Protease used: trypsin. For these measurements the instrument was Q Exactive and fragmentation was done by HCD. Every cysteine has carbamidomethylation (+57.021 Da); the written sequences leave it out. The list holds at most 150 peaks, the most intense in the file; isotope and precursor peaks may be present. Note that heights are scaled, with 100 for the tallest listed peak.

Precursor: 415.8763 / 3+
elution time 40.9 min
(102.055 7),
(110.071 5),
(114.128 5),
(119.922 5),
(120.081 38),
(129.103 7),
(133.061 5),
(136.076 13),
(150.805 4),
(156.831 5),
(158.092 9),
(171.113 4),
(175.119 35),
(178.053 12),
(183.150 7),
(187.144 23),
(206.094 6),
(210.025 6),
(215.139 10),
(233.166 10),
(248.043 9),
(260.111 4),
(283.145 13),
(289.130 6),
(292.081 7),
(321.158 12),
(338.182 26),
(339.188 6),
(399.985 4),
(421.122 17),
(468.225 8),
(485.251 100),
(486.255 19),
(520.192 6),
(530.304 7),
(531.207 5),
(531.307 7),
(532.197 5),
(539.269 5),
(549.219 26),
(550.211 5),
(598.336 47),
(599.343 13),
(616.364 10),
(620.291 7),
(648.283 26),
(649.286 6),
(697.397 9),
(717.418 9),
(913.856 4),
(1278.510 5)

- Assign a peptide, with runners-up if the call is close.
  KCMEVLFYR
Match confidence: 0.99

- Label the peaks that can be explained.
  Imm-E = 102.055, Imm-F = 120.081, Imm-Y = 136.076, y(1)-NH3 = 158.092, y(1) = 175.119, b(2) = 289.130, y(2)-NH3 = 321.158, y(2) = 338.182, y(2) isotope = 339.188, internal-CME = 421.122, y(3)-NH3 = 468.225, y(3) = 485.251, y(3) isotope = 486.255, internal-CMEV = 520.192, b(4)-H2O = 531.207, b(4)-NH3 = 532.197, b(4) = 549.219, y(4) = 598.336, y(4) isotope = 599.343, a(5) = 620.291, b(5) = 648.283, b(5) isotope = 649.286, y(5) = 697.397

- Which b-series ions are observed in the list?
  b2, b4 and b5.

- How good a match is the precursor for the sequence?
  Expected m/z 415.8755; deviation +2.0 ppm.

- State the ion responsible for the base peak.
  Assignment for m/z 485.251: y(3), i.e. the last 3 residues (FYR), charge 1+.

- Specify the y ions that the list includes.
  y1, y2, y3, y4 and y5.